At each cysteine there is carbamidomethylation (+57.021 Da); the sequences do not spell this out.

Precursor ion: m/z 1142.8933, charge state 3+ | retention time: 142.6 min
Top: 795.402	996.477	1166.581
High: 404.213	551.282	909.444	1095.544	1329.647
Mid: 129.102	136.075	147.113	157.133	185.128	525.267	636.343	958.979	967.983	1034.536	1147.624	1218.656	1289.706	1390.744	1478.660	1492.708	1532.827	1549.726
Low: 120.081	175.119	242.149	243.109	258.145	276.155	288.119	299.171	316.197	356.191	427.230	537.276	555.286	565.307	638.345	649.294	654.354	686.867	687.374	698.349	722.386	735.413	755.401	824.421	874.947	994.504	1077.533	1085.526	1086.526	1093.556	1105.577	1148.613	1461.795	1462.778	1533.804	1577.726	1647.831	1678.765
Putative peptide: ALGGQGAVTAAHIAATAADTEGYYAVSNPFFGAEK
ID confidence: firm
Molecular formula: C153H228N40O50 | Matched intensity: 87% | Cleavage: one end was not made by the enzyme | Order not shown by the fragments: A1-L2, G6-A7, A10-H12, A15-T16, G32-A33
Annotated peaks:
147.113  y1
276.155  y2
404.213  y4
551.282  y5
698.349  y6
795.402  y7
909.444  y8
996.477  y9
1095.544  y10
1166.581  y11
1329.647  y12
1492.708  y13
1549.726  y14
1678.765  y15
185.128  b2
242.149  b3
299.171  b4
427.230  b5
555.286  b7
654.354  b8
755.401  b9
1034.536  b12
1147.624  b13
1218.656  b14
1390.744  b16
1532.827  b18
1647.831  b19
824.421  b19²⁺
874.947  b20²⁺
967.983  b22²⁺
129.102  y1-H2O
258.145  y2-H2O
1077.533  y10-H2O
537.276  b7-H2O
636.343  b8-H2O
565.307  b13-H2O²⁺
686.867  b16-H2O²⁺
722.386  b17-H2O²⁺
958.979  b22-H2O²⁺
157.133  a2
243.109  int(GGQ)
288.119  int(ADT)
356.191  int(LGGQ)
649.294  int(PFFGAE)
120.081  imm F
136.075  imm Y
687.374  b16-H2O²⁺ iso1

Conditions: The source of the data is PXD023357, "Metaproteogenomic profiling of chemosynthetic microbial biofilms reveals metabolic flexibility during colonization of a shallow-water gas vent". Cleaved with trypsin.